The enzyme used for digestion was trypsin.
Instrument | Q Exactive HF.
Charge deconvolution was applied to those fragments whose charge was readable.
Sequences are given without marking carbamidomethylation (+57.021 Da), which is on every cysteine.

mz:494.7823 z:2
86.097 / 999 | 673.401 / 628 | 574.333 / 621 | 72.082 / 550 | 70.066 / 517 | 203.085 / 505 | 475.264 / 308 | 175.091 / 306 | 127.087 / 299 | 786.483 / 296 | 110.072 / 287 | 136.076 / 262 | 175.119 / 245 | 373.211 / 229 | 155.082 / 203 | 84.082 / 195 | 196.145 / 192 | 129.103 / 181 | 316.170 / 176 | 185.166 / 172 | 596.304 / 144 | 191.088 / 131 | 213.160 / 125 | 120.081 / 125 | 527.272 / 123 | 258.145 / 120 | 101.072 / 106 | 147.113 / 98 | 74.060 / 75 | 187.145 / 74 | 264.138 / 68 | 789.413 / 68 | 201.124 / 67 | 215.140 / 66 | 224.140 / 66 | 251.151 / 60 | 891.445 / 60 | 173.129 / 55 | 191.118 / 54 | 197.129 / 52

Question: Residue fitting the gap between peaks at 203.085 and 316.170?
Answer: A residue mass of 113.084, that of leucine or isoleucine (L/I), matches the observed gap of 113.085.

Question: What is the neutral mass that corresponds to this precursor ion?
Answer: 987.550 Da, from (m/z − 1.00728) × 2.

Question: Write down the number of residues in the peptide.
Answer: 10 residues long.

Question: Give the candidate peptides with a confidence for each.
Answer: AMIVVTAGAR (0.99)

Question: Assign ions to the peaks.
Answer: y1 at 175.119; y5 at 475.264; y6 at 574.333; y7 at 673.401; y8 at 786.483; b2 at 203.085; b3 at 316.170; a2 at 175.091; VT-CO internal at 173.129; IV-CO internal at 185.166; VT internal at 201.124; IV internal at 213.160; imm. V at 72.082; imm. T at 74.060; imm. L/I at 86.097

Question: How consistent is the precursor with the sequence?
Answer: The theoretical m/z is 494.7840, which gives an error of -3.5 ppm.

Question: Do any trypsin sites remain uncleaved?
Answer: None were missed.